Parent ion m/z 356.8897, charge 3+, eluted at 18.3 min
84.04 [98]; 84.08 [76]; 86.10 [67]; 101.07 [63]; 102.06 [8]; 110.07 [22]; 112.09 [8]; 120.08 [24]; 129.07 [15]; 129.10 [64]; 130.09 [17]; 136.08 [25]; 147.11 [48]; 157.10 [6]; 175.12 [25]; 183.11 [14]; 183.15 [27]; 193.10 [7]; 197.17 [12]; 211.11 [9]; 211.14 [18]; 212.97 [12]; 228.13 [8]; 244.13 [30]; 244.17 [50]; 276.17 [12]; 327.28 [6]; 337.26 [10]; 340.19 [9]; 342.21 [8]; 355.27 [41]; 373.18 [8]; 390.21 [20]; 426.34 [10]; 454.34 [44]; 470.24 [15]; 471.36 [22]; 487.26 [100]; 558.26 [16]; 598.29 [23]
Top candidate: KLIVQPNTR
Conf.: firm, 99%
Competing matches: none in contention
Elemental formula: C47H85N15O13
Theoretical neutral mass: 1067.6451 Da
Precursor mass error: +2.0 ppm
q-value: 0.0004
Protein match: Dipeptidyl peptidase 3 (DPP3, A0AAA9T7D8)
Location: 690-698
Protein's organism: Bos taurus
Order not shown by the fragments: K1-I3
Marked peaks:
mz,ion
487.26,y4
84.04,immonium Q-NH3
84.08,immonium K-NH3
86.10,immonium L/I
101.07,immonium Q
454.34,b4
355.27,b3
244.13,y4++
175.12,y1
598.29,y5-NH3
390.21,y3
470.24,y4-NH3
276.17,y2
426.34,a4
337.26,b3-H2O
112.09,immonium R-NH3
373.18,y3-NH3
327.28,a3

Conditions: The analysed material came from Bos taurus. Conditions of this sample: strain: German Holstein; material: kidney cortex and medulla; medium: total mixed ration, 15% crude protein. For digestion, trypsin was used. Spectra from Q Exactive HF.